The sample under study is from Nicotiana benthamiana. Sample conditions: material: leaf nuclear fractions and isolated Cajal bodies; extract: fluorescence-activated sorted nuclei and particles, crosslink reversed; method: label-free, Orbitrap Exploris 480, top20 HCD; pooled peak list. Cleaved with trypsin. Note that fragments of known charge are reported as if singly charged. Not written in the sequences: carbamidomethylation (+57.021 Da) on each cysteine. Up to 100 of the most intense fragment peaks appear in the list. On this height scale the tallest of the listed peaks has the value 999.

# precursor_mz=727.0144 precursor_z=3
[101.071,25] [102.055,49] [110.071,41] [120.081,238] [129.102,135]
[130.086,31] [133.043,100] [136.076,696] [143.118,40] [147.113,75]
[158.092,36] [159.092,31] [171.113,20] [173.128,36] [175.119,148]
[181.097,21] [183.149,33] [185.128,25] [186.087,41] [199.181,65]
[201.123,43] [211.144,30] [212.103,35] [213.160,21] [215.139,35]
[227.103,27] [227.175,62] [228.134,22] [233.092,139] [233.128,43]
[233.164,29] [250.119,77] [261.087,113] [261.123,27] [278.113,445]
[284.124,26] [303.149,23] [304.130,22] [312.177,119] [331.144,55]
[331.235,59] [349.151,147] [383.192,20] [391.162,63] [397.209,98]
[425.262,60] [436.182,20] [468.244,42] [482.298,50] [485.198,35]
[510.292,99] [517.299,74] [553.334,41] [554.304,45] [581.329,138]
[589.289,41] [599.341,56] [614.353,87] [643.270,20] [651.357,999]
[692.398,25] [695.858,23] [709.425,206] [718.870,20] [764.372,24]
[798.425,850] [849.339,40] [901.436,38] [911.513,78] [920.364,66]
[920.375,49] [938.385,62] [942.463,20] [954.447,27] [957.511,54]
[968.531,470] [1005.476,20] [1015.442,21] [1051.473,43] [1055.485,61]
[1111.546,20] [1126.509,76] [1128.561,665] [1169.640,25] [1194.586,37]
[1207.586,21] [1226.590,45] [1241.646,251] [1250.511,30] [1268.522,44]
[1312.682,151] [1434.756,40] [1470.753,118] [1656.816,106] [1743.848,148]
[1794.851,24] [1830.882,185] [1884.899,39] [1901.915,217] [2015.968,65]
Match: YNASSGEGTALCGIFPEIHR (0.99)
Share of listed intensity explained: 72% | Backbone bonds with an ion: 17 of 19 | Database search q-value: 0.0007 | Precursor neutral mass: 2178.021 Da
Ions assigned:
102.055,Imm-E
110.071,Imm-H
120.081,Imm-F
133.043,Imm-C(cam)
136.076,Imm-Y
143.118,internal GI-CO
158.092,y1-NH3
171.113,internal GI
175.119,y1
185.128,internal AL
186.087,internal NA
227.103,internal PE
250.119,a2
261.087,b2-NH3
278.113,b2
312.177,y2
331.144,b3-H2O
349.151,b3
425.262,y3
436.182,b4
554.304,y4
651.357,y5
798.425,y6
849.339,b9-H2O
911.513,y7
920.375,b10-H2O
938.385,b10
942.463,y18-H2O(2+)
968.531,y8
1051.473,b11
1128.561,y9
1241.646,y10
1250.511,b13-H2O
1268.522,b13
1312.682,y11
1470.753,y13
1656.816,y15
1743.848,y16
1830.882,y17
1884.899,y18-NH3
1901.915,y18
2015.968,y19